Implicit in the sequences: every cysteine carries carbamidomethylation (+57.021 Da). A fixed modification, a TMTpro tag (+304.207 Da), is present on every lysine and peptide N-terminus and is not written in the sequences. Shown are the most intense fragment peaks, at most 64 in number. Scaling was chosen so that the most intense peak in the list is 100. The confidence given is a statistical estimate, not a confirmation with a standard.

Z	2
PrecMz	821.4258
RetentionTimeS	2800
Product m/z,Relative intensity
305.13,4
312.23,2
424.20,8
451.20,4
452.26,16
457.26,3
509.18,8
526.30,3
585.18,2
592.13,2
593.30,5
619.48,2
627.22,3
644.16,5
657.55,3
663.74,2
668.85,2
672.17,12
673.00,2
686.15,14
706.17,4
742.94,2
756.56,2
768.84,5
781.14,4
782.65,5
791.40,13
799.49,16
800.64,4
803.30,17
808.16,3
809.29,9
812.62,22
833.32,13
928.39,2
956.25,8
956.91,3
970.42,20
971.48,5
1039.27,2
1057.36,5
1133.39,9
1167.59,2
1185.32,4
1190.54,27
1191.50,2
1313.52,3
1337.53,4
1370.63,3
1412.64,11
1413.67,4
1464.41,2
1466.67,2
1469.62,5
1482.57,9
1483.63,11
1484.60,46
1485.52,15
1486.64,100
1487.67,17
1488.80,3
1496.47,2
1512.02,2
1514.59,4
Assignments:
424.20 → a1
452.26 → b1
457.26 → y4
509.18 → b2
585.18 → y5
644.16 → a3
672.17 → b3
673.00 → b3 isotope
686.15 → y6
791.40 → b4-H2O
809.29 → b4
812.62 → parent-H2O^2+
833.32 → y7
956.25 → b5
970.42 → y8
971.48 → y8 isotope
1057.36 → b6
1133.39 → y9
1167.59 → b7-H2O
1185.32 → b7
1190.54 → y10
1191.50 → y10 isotope
1313.52 → b8
1370.63 → b9
Candidate: FGYHFTQQGPR
ID confidence: 0.99
PTMs: only the fixed ones
Theoretical neutral mass: 1640.8384 Da
Error: -0.8 ppm
Matched intensity: 39%
Bond coverage: 9 of 10
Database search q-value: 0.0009
Residues whose order the peaks leave open: P10-R11

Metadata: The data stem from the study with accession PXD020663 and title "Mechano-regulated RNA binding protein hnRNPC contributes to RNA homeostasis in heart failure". Derived from Homo sapiens. Digestion: trypsin. MS2 spectra: CID, acquired on Orbitrap Fusion Lumos. The fragment scans are low resolution (about ±0.5 m/z).